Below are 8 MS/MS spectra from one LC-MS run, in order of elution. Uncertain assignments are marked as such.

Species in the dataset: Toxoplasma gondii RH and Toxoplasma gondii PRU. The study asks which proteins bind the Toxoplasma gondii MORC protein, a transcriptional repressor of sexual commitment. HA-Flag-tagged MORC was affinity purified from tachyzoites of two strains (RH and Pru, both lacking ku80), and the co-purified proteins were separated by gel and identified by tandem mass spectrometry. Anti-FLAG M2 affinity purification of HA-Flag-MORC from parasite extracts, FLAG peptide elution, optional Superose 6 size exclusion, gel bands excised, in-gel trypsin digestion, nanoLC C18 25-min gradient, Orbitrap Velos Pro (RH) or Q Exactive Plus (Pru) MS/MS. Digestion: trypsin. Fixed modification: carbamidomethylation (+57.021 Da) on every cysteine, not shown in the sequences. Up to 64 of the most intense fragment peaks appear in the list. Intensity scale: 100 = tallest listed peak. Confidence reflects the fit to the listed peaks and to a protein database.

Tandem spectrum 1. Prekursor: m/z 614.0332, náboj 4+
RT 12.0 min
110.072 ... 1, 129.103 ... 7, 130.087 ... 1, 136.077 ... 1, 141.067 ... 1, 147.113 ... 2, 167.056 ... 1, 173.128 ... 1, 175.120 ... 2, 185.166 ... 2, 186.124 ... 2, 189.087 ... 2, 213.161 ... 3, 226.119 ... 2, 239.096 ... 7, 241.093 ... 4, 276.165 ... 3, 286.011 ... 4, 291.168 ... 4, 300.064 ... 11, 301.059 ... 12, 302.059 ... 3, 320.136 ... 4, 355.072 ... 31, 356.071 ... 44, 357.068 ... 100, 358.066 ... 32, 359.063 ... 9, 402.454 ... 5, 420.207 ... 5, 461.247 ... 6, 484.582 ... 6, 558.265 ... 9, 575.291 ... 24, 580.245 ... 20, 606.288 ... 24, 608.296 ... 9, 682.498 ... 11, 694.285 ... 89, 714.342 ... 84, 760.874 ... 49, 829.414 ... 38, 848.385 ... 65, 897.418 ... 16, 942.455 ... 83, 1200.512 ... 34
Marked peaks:
129.103	y1-H2O
130.087	y1-NH3
147.113	y1
186.124	y2-H2O
291.168	y3
420.207	y4
580.245	y5
694.285	y6
714.342	b6
942.455	b8
Shortlist:
- LREEADVEKDDTSASLNCESGK, 0.90
Intensity explained: 34%
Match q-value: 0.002
Species: Toxoplasma gondii

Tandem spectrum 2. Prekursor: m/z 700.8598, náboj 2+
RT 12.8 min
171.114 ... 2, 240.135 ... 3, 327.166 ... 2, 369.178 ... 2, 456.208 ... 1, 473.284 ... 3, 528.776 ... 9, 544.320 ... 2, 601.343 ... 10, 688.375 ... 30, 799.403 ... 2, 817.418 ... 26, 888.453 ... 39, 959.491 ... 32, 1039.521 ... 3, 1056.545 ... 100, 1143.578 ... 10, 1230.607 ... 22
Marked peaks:
171.114	b2
240.135	b3-H2O
327.166	b4-H2O
369.178	internal PAAE
456.208	internal PAAES
473.284	y5
528.776	y12²⁺
544.320	y6
601.343	y7
688.375	y8
799.403	y9-H2O
817.418	y9
888.453	y10
959.491	y11
1039.521	y12-NH3
1056.545	y12
1143.578	y13
1230.607	y14
Shortlist:
- VASSPAAESGAGALGR, 0.99
Intensity explained: 100%
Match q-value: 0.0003

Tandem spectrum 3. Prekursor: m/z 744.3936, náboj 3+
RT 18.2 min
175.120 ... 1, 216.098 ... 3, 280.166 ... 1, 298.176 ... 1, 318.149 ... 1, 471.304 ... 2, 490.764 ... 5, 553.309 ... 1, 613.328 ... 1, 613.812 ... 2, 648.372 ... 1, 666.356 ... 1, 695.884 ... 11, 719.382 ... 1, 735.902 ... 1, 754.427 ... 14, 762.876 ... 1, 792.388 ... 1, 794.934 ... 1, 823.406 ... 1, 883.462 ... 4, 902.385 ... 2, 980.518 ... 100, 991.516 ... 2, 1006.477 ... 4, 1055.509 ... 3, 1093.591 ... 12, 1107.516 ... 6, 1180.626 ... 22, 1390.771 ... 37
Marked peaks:
175.120	y1
216.098	b3
280.166	internal PLS-H2O
298.176	internal PLS
471.304	y4
490.764	y9²⁺
695.884	y13²⁺
754.427	y7
794.934	y15²⁺
823.406	b10-H2O
883.462	y8
980.518	y9
1093.591	y10
1180.626	y11
1390.771	y13
Shortlist:
- SGALDAAGPTPLSLPEGPEAPKR, 0.90
Intensity explained: 88%
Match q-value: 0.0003

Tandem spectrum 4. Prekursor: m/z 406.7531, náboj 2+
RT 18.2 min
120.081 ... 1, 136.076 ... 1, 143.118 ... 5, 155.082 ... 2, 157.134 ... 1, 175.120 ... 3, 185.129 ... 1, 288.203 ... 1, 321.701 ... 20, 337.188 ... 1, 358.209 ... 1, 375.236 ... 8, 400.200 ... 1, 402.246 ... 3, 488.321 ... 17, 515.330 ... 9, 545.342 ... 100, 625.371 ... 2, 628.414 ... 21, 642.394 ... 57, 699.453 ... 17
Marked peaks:
143.118	a2
155.082	internal PG
175.120	y1
288.203	y2
321.701	y6²⁺
358.209	y3-NH3
375.236	y3
488.321	y4
545.342	y5
625.371	y6-NH3
642.394	y6
Shortlist:
- GLPGLSLR, 0.50
- GLPGISLR, 0.50
Looks chimeric with: LALLQVR, charge 2, m/z 406.77; its peaks: b2 185.129, y3 402.246, y4 515.330, y5 628.414, y6 699.453

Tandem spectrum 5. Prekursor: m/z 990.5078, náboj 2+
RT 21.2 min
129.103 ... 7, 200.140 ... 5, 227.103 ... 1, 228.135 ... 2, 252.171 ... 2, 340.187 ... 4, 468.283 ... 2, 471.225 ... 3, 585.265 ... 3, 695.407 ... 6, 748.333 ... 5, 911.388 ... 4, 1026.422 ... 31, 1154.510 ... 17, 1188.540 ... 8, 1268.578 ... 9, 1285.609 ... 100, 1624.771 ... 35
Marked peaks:
200.140	a2
227.103	internal PE
228.135	b2
340.187	internal PEI
468.283	internal LKPE
471.225	internal PPFE
585.265	internal PPFEN
695.407	b6
748.333	internal PPFENY
1188.540	y9
1268.578	y10-NH3
1285.609	y10
1624.771	y13
Shortlist:
- NLKPEIPPFENYYDKL, 0.90
Intensity explained: 75%
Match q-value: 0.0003
Species: Toxoplasma gondii

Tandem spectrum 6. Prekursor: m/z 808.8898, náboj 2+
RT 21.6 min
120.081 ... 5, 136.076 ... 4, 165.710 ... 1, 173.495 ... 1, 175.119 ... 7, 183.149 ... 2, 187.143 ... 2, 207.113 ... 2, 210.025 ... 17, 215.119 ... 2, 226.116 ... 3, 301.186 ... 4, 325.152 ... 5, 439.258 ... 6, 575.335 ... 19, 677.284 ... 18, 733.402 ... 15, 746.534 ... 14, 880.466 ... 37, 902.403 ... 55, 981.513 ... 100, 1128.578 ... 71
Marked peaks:
120.081	F immonium
175.119	y1
575.335	y5
733.402	y7
880.466	y8
981.513	y9
1128.578	y10
Shortlist:
- ADGSSAFTFGTPVGFR, 0.90
Intensity explained: 65%
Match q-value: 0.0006
Species: Toxoplasma gondii

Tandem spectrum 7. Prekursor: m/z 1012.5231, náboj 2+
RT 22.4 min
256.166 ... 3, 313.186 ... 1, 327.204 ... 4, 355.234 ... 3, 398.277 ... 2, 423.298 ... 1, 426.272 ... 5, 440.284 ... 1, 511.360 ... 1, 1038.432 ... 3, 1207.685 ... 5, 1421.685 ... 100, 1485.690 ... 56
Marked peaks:
256.166	b3
355.234	b4
398.277	a5
426.272	b5
1421.685	y13-CH4SO
1485.690	y13
Shortlist:
- ALAVALPSSFSTEEM(ox)SLVR, 0.60

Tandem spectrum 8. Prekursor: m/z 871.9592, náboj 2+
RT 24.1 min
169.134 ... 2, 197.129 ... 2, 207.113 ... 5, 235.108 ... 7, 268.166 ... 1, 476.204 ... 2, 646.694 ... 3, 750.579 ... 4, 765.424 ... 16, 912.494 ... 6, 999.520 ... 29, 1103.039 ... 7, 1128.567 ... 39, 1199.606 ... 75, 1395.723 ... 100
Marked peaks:
169.134	internal PV-CO
197.129	internal PV
207.113	a2
235.108	b2
268.166	internal PVA
765.424	y7
912.494	y8
999.520	y9
1128.567	y10
1199.606	y11
1395.723	y13
Shortlist:
- AYLPVAESFGFTTALR, 0.90
Intensity explained: 95%
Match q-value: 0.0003
Species: Toxoplasma gondii